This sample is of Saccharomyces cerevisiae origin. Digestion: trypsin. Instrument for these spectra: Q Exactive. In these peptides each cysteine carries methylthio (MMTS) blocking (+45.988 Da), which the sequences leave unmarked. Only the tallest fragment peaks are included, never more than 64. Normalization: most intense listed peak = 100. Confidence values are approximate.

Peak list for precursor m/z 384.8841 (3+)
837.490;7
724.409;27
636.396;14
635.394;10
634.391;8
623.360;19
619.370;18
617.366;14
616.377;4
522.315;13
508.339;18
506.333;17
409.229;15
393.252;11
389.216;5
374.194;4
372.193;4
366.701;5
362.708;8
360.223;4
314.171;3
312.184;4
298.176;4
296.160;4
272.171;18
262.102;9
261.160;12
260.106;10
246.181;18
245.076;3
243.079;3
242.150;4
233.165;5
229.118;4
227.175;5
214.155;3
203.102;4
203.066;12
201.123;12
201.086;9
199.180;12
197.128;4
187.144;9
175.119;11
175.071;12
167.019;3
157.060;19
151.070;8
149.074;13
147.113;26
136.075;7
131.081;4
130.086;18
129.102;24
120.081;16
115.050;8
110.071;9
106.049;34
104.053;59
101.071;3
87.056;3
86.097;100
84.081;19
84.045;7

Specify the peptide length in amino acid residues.
Length: 10 residues.

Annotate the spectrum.
175.12 (y1+ +R), 272.17 (y2+ +P), 409.23 (y3+ +H), 522.32 (y4+ +I), 623.36 (y5+ +T), 312.18 (y5++), 724.41 (y6+ +T), 362.71 (y6++), 837.49 (y7+ +L), 203.07 (b2+ +SD), 175.07 (a2+), 86.10 (imm(L/I)), 110.07 (imm(H))

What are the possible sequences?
{"SDILTTIHPR": "99%"}

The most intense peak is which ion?
m/z 86.097, ion imm(L/I), the immonium ion of leucine or isoleucine.

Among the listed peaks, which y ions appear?
y1, y2, y3, y4, y5, y6 and y7.